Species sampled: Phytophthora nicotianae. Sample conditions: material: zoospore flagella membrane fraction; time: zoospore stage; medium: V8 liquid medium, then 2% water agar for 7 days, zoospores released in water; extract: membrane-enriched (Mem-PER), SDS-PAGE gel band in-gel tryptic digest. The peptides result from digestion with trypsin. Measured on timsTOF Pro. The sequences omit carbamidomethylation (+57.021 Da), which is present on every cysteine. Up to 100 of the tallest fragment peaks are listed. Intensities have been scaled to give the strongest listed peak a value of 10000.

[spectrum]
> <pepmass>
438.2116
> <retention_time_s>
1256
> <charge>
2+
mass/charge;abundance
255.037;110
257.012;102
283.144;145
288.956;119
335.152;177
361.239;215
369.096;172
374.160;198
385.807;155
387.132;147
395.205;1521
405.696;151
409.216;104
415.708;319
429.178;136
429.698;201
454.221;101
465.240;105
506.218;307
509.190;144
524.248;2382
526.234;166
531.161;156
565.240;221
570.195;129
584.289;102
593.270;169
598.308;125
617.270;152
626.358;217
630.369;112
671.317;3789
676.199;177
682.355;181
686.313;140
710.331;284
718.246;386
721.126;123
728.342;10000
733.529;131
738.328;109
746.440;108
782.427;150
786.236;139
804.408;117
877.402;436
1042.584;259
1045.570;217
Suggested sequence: FGFEGYR
Conf.: strong, 90%
Mods: none
Molecular formula: C42H54N10O11
Precursor mass error: +12.9 ppm
Bond coverage: 4 of 6
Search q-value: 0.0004
Protein's organism: Phytophthora nicotianae
Precursor neutral mass: 874.409 Da
Assigned peaks: 395.205 is y3 | 524.248 is y4 | 671.317 is y5 | 728.342 is y6 | 710.331 is y6-H2O | 429.698 is parent-NH3 2+